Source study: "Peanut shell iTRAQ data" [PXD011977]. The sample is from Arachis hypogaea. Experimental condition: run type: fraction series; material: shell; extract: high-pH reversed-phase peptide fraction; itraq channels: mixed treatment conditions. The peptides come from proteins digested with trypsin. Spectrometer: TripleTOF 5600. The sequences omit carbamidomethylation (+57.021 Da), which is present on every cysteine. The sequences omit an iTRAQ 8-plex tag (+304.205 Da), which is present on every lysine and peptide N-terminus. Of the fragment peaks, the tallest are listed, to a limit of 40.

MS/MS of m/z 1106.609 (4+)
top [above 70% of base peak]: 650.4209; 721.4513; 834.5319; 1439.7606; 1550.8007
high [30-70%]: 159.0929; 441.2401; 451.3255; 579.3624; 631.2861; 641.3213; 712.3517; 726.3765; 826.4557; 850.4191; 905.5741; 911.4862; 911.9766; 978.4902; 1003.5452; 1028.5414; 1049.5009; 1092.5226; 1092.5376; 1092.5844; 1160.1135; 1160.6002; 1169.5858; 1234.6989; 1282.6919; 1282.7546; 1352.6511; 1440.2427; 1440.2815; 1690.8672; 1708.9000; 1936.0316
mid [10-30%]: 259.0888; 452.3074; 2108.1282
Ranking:
1. RPASNM(ox)DPYVVTGLLAETTLLWEPTLEAEALAAQK (confidence 0.90)
Modified residues: oxidation on M6
Chemical formula: C184[13C]14H320N48[15N]2O61S
Monoisotopic mass: 4422.3606 Da
Share of listed intensity explained: 58%
Backbone bonds with an ion: 13 of 34
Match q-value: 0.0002
Order not fixed by the main ion series: R1-D7, P8-Y9, T12-L14, L15-A16, E17-E23, P24-L26, E27-E29, A33-Q34
Peak assignments: 721.4513 (y4), 1439.7606 (b23 2+), 1550.8007 (b11), 834.5319 (y5), 650.4209 (y3), 726.3765 (b10 2+), 1160.1135 (b19-H2O 2+), 1003.5452 (b16 2+), 905.5741 (y6), 1352.6511 (b9), 451.3255 (y1), 641.3213 (int. PTLEAE), 1160.6002 (b19-NH3 2+), 1092.5376 (b7), 1028.5414 (b7-CH4SO), 1690.8672 (b13-H2O), 159.0929 (imm. W), 1234.6989 (y9), 911.4862 (b14 2+)